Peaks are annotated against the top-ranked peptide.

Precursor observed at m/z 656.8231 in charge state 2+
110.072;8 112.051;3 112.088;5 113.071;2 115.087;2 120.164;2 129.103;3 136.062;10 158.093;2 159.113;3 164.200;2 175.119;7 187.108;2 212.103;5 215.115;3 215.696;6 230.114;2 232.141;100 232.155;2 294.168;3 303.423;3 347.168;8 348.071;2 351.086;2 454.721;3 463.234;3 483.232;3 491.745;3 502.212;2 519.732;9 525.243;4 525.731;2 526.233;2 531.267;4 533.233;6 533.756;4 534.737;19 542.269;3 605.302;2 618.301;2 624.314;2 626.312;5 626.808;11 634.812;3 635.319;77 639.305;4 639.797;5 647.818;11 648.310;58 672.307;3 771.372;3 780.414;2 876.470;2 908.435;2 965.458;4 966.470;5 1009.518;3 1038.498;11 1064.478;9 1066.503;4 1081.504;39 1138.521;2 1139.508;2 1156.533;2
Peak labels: y1 +R 175.119 | y2 +G 232.141 | y3 +D 347.168 | y5 +GE 533.233 | y8 2+ +HVR 463.234 | y9 2+ +G 491.745 | y10 2+ +T 542.269 | b2 +(+43.01)-SV 230.114 | b5 +TGH 525.243 | b6 +V 624.314 | b7 +R 780.414 | b9 +GE 966.470 | b10 +D 1081.504 | b11 +G 1138.521 | y1-NH3 158.093 | y2-NH3 215.115 | y6-NH3 672.307 | y7-NH3 771.372 | y8-NH3 908.435 | y8-NH3 2+ 454.721 | y9-NH3 965.458 | y9-NH3 2+ 483.232 | y10-NH3 1066.503 | y10-NH3 2+ 533.756 | b2-H2O 212.103 | b10-NH3 1064.478 | p-H2O 2+ 647.818 | p-NH3 2+ 648.310 | imm H 110.072 | imm R-NH3 112.088
Proposed peptide: (+43.01)-SVTGHVRGEDGR [fairly confident]
Monoisotopic mass: 1311.6280 Da
Intensity explained: 59%
Organism: Candidatus Nitrospira
Order not fixed by the main ion series: S1-V2, G8-E9

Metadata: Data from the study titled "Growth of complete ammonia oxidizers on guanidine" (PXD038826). Organism of origin: Candidatus Nitrospira inopinata. Proteins were subjected to digestion with trypsin. Tandem mass spectra were obtained on Q Exactive HF by means of HCD fragmentation.